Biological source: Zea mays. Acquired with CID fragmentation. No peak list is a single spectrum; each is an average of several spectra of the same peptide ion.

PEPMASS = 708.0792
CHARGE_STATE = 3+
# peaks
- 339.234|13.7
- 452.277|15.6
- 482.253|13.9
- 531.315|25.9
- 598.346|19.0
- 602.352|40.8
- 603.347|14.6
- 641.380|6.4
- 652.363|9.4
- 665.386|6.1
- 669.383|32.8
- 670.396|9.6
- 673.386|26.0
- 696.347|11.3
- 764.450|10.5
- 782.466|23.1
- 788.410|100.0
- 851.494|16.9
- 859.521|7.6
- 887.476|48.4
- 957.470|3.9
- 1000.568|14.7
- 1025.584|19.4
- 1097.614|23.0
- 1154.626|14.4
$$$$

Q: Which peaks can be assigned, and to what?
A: 788.410 -> y8, 887.476 -> y9, 602.352 -> y6, 669.383 -> b7, 673.386 -> y7, 531.315 -> y5, 782.466 -> b8, 1097.614 -> y11, 1025.584 -> b11, 598.346 -> b6, 851.494 -> b9-H2O, 452.277 -> b5-H2O, 1000.568 -> y10, 603.347 -> y6+i, 1154.626 -> y12, 764.450 -> b8-H2O, 670.396 -> b7+i, 652.363 -> b7-NH3, 641.380 -> a7

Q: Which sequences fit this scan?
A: TLAALQALSVGPLVDAATAALR [firm, 99%]

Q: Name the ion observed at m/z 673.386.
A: Assignment for m/z 673.386: y7, i.e. the last 7 residues (AATAALR), charge 1+.

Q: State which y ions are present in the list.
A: y5, y6, y7, y8, y9, y10, y11 and y12.